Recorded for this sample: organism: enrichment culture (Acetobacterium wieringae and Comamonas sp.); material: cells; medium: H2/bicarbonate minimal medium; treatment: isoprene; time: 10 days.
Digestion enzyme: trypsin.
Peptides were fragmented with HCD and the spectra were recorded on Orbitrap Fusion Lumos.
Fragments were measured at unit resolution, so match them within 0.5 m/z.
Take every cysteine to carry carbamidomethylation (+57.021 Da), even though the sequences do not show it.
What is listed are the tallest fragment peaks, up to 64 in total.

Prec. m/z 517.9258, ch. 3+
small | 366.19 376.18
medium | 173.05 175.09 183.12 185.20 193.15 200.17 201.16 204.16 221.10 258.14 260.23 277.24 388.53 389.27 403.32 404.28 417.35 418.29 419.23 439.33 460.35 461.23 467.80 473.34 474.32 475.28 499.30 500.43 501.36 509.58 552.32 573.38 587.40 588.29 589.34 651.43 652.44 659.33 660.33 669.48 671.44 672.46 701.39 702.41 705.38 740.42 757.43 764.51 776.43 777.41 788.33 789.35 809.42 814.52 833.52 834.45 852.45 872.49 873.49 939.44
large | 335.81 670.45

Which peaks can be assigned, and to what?
439.33 is y(3); 552.32 is y(4); 588.29 is b(5); 651.43 is y(5); 659.33 is b(6); 764.51 is y(6); 788.33 is b(7); 789.35 is b(7) iso1

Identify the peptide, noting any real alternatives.
RNDDSAEIVIYEK 0.99

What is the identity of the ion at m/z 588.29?
The annotation at m/z 588.29 is b(5), which stands for the first 5 residues (RNDDS), charge 1+.

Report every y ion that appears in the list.
y3, y4, y5 and y6.

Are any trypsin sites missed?
The chain stayed uncut after R1, which makes 1.

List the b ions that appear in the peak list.
b5, b6 and b7.